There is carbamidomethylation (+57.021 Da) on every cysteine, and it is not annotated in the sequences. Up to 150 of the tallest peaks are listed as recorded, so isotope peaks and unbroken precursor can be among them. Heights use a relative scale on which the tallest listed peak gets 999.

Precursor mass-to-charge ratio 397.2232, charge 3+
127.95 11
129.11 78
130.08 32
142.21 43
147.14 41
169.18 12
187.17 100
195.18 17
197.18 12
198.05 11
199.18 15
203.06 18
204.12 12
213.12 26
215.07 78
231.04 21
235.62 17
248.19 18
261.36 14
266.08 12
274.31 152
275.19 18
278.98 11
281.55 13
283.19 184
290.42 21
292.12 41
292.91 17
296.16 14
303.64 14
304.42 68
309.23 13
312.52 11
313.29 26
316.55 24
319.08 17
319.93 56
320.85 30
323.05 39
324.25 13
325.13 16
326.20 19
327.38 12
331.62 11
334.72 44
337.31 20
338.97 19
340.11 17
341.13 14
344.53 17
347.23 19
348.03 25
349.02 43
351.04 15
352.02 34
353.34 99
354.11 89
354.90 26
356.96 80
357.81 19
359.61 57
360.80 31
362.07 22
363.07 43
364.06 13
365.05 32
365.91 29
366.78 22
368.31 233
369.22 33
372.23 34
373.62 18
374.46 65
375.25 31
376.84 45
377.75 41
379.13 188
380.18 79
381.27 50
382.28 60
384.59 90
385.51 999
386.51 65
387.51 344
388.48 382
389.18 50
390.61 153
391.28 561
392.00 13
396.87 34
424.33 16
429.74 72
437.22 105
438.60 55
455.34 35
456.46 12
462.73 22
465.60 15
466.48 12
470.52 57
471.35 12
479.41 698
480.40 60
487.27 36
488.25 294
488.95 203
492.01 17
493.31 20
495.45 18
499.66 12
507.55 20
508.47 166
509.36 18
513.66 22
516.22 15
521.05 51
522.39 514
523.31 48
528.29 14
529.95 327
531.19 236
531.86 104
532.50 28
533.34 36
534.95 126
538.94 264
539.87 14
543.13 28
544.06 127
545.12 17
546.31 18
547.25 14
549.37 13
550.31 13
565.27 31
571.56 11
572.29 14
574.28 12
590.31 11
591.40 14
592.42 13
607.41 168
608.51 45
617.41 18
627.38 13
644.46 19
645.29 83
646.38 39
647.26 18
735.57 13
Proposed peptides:
1. LTVRHQGGGHK (confident)
Modifications: none
Calculated mass: 1188.6476 Da
Mass error: +0.2 ppm
Share of listed intensity explained: 26%
Backbone bonds with an ion: 5 of 10
Protein match: Large ribosomal subunit protein uL2 (rplB, P42919)
Neutral mass: 1188.648 Da
Order not shown by the fragments: V3-H5, G7-H10
Ions assigned:
* 147.14 = y1+
* 187.17 = a2+
* 215.07 = b2+
* 368.31 = b6++
* 391.28 = p-H2O+++
* 455.34 = y5+
* 456.46 = y5+ 13C
* 488.25 = y9++
* 522.39 = b10++
* 529.95 = y10-H2O++
* 538.94 = y10++
* 607.41 = b5+
* 608.51 = b5+ 13C

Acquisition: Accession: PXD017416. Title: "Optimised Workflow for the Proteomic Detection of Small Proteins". The sample is from Bacillus subtilis subsp. subtilis str. 168. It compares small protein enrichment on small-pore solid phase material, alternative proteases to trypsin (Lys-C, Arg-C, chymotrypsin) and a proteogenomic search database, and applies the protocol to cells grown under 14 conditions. The sample: strain: 168 trp+; material: cells (intracellular proteins); extract: Lys-C digest; method: LTQ Orbitrap Elite, CID. Proteins were digested with trypsin. The peptide ions were fragmented by CID. Low-resolution MS/MS; allow 0.5 m/z on fragment masses.